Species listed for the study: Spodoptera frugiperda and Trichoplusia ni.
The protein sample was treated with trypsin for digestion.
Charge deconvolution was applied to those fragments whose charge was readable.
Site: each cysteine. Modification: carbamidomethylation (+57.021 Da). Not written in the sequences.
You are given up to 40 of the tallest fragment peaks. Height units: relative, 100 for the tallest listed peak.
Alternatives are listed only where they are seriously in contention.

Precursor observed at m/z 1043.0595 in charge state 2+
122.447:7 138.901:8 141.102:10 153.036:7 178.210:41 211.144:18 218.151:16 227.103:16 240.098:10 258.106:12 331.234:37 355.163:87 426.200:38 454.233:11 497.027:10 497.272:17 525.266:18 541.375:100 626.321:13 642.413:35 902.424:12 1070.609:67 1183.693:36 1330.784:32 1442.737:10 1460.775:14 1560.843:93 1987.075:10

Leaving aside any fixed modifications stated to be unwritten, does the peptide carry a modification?
No modification to report.

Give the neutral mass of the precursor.
By the relation M = (m/z − 1.00728) × 2, M is 2084.104 Da.

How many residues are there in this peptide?
Length: 19 residues.

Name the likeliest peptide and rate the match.
  APEQVTEFIAEEVTPIIAK (99%)

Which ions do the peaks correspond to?
a2: 141.102
PI internal: 211.144
y2: 218.151
PE internal: 227.103
EQ-H2O internal: 240.098
EQ internal: 258.106
y3: 331.234
PEQ internal: 355.163
b4: 426.200
PEQV internal: 454.233
a5: 497.272
b5: 525.266
y5: 541.375
b6: 626.321
y6: 642.413
b8: 902.424
y10: 1070.609
y11: 1183.693
y12: 1330.784
y14: 1560.843

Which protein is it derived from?
Adenylosuccinate lyase (LOC113494722, A0A7E5VKZ8, Trichoplusia ni), residues 458 to 476; number of other genes with the same peptide: 1.

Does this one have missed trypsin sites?
None present.

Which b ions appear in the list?
b4, b5, b6 and b8.

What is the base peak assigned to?
Identity of m/z 541.375: y5 - the last 5 residues (PIIAK), charge 1+.